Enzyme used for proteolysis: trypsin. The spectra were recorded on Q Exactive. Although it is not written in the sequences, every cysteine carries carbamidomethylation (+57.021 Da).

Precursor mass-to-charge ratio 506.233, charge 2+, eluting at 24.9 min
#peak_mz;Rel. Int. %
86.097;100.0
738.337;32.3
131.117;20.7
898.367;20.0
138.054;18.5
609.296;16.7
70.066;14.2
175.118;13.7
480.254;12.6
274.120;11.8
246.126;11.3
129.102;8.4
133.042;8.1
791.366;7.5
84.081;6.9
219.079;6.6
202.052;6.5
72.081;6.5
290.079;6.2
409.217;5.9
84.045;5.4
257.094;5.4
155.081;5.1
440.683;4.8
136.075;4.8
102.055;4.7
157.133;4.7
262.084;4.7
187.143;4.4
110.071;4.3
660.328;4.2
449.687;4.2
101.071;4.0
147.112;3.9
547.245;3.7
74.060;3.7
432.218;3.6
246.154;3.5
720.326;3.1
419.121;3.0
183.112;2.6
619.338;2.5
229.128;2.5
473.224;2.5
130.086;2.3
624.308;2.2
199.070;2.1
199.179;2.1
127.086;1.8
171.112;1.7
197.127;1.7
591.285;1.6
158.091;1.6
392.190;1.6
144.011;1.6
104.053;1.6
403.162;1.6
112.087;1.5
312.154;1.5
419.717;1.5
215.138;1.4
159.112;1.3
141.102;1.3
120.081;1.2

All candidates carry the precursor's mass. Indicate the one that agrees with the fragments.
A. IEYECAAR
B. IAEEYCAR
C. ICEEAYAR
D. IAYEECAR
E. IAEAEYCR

C
The matched b and y ions number 4 for A, 4 for B, 10 for C, 4 for D and 3 for E.

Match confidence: high
Assignments:
84.045	imm. E-18
86.097	imm. L/I
102.055	imm. E
112.087	imm. R-17
133.042	imm. C(cam)
136.075	imm. Y
158.091	y1-17
175.118	y1
229.128	y2-17
246.126	a2
246.154	y2
262.084	int CE-28
274.120	b2
290.079	int CE
392.190	y3-17
403.162	b3
409.217	y3
419.121	int CEE
440.683	y7-18(2+)
449.687	y7(2+)
480.254	y4
591.285	y5-18
609.296	y5
720.326	y6-18
738.337	y6
898.367	y7